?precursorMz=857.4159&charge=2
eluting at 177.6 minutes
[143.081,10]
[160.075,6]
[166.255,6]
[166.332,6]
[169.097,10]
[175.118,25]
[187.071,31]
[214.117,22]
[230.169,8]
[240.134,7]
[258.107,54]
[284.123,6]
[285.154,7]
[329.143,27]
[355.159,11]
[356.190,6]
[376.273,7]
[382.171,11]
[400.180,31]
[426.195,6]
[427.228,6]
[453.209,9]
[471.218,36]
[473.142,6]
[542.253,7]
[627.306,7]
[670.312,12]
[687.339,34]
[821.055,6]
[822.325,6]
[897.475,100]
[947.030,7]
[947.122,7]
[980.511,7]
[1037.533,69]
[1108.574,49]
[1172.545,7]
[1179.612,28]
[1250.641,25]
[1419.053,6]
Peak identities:
175.118  y1 +R
687.339  y6
897.475  y8 +PL
187.071  b2 +DA
258.107  b3 +A
329.143  b4 +A
400.180  b5 +A
471.218  b6 +A
542.253  b7 +A
670.312  b9 +AG
980.511  y9-CH4SO
1037.533  y10-CH4SO
1108.574  y11-CH4SO
1179.612  y12-CH4SO
1250.641  y13-CH4SO
382.171  b5-H2O
453.209  b6-H2O
143.081  AA internal
214.117  AAA internal
285.154  AAAA internal
Shortlist:
* DAAAAAAAGM(+15.99)PLPTANER [secure]
Modified residues: oxidation on M10; Molecular formula: C70H116N22O26S; Calculated mass: 1712.8152 Da; Precursor error: +1.2 ppm; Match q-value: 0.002; Observed mass: 1712.817 Da; Order taken from the database: D1-A2, A8-G9, P11-L12, P13-E17

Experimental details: Sample from Chlamydomonas reinhardtii. Proteins were subjected to digestion with trypsin. The data were collected using HCD fragmentation.